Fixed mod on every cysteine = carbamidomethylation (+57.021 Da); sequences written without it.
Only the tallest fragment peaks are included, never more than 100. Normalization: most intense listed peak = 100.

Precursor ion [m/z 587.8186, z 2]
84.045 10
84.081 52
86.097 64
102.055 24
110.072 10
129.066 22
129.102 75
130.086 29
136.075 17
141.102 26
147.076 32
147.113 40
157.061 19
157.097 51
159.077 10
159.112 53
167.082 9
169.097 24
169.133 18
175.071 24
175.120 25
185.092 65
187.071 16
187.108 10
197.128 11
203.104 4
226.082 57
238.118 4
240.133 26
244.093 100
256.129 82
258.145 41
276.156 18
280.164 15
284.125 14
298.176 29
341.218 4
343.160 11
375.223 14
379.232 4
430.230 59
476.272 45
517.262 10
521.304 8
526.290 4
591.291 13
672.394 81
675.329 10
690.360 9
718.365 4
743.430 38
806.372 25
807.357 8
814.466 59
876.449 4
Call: SSSVAAPVTVEK - very strong, 99%
Chemical formula: C50H87N13O19
Calculated monoisotopic mass: 1173.6241 Da
Precursor mass error: -1.3 ppm
Explained intensity: 51%
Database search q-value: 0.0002
Residues whose order the peaks leave open: S3-V4, P7-V8
Fragment matches: 147.113 = y1, 276.156 = y2, 375.223 = y3, 476.272 = y4, 672.394 = y6, 743.430 = y7, 814.466 = y8, 175.071 = b2, 129.102 = y1-H2O, 130.086 = y1-NH3, 258.145 = y2-H2O, 157.061 = b2-H2O, 244.093 = b3-H2O, 343.160 = b4-H2O, 147.076 = a2, 240.133 = int(AAP), 280.164 = int(PVT-H2O), 298.176 = int(PVT), 526.290 = int(PVTVE), 84.045 = immonium E-H2O, 84.081 = immonium K-NH3, 102.055 = immonium E

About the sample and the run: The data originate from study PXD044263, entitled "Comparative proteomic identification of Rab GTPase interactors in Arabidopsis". Sample: Arabidopsis thaliana. Conditions of this sample: strain: Col-0; material: roots; treatment: naphthyl acetic acid; dose: 5 µM; time: 3 days after treatment (17 days growth); medium: 0.3x Murashige and Skoog, 1% sucrose, liquid; extract: anti-GFP co-immunoprecipitation of crosslinked microsomes. Proteins were digested with trypsin. These spectra were measured on Q Exactive.